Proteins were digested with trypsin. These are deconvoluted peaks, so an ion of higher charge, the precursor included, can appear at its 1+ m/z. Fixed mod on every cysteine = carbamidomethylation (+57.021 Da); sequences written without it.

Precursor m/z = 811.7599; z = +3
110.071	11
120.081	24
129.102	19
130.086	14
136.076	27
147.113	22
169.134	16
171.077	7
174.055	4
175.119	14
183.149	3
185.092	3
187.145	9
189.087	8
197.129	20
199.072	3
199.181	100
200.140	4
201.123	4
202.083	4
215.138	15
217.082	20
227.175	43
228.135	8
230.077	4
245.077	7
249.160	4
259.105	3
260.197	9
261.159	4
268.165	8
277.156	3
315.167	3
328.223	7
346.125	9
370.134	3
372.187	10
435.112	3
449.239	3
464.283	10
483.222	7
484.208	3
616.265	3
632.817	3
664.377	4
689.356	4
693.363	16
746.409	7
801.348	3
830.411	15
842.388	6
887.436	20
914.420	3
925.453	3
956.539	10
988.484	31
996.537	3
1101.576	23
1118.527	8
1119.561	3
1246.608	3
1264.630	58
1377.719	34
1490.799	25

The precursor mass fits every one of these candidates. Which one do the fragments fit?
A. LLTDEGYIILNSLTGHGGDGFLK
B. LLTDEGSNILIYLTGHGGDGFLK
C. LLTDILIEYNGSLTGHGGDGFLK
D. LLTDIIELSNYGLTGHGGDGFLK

Option B, LLTDEGSNILIYLTGHGGDGFLK. Matched fragment ions of the b and y series: 10 for A, 15 for B, 10 for C and 10 for D.

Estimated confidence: very high
Ion assignments:
mz,ion
110.071,Imm-H
120.081,Imm-F
129.102,y1-18
130.086,y1-17
136.076,Imm-Y
147.113,y1
187.145,int. LT-28
189.087,int. TD-28
197.129,int. LT-18
199.072,int. TD-18
199.181,a2
200.140,int. NI-28
202.083,int. SN
215.138,int. LT
217.082,int. TD
227.175,b2
228.135,int. NI
230.077,int. GGD
245.077,int. DE
249.160,int. IY-28
259.105,int. GSN
260.197,y2
261.159,int. FL
277.156,int. IY
315.167,int. SNI
328.223,b3
346.125,int. TDE
372.187,int. GSNI
464.283,y4
632.817,y12^2+
689.356,y13^2+
693.363,y7
830.411,y8
887.436,y9
925.453,b9-18
988.484,y10
1101.576,y11
1246.608,y12-18
1264.630,y12
1377.719,y13
1490.799,y14